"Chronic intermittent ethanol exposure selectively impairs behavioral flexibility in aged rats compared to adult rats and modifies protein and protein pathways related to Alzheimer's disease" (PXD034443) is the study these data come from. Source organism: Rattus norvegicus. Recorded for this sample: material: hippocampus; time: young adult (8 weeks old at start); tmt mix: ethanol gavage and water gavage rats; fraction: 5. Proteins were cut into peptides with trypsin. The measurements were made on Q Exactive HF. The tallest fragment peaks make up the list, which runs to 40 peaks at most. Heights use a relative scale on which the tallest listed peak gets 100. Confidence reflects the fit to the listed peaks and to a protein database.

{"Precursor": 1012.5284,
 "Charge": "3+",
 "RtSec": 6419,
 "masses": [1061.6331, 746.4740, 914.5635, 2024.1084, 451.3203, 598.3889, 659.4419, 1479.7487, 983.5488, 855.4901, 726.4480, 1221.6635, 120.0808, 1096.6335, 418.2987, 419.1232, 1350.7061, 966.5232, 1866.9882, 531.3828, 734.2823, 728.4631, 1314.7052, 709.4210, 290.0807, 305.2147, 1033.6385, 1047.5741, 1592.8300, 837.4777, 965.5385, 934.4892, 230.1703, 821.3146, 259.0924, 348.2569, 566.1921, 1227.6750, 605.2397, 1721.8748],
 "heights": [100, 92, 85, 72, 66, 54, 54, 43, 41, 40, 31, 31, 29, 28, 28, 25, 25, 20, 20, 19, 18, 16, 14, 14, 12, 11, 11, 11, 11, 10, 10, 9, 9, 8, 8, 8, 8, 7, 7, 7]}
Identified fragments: 451.3203 y1, 598.3889 y2, 726.4480 y3, 855.4901 y4, 983.5488 y5, 1096.6335 y6, 1227.6750 y7, 1314.7052 y8, 418.2987 b1, 531.3828 b2, 659.4419 b3, 746.4740 b4, 914.5635 b6, 1061.6331 b7, 1221.6635 b8, 1350.7061 b9, 1479.7487 b10, 1592.8300 b11, 1721.8748 b12, 709.4210 y3-NH3, 837.4777 y4-H2O, 965.5385 y5-H2O, 966.5232 y5-NH3, 728.4631 b4-H2O, 1033.6385 a7, 259.0924 internal-EE, 290.0807 internal-C[Carbamidomethyl]E, 419.1232 internal-C[Carbamidomethyl]EE, 566.1921 internal-FC[Carbamidomethyl]EE, 605.2397 internal-PAFC[Carbamidomethyl]E, 734.2823 internal-PAFC[Carbamidomethyl]EE, 120.0808 imm(F), 305.2147 cleaved tag
Possible sequences:
  [TMTpro]-ILQSPAFC[Carbamidomethyl]EELESMIQEQFK[TMTpro] | very strong
Modified residues: a TMTpro tag on the N-terminus, carbamidomethylation on C8 and a TMTpro tag on K20
Share of listed intensity explained: 88%
Protein match: Alpha-adducin (Add1, Q63028)
Residues: 61-80
Neutral mass: 3034.563 Da
Order not fixed by the main ion series: P5-A6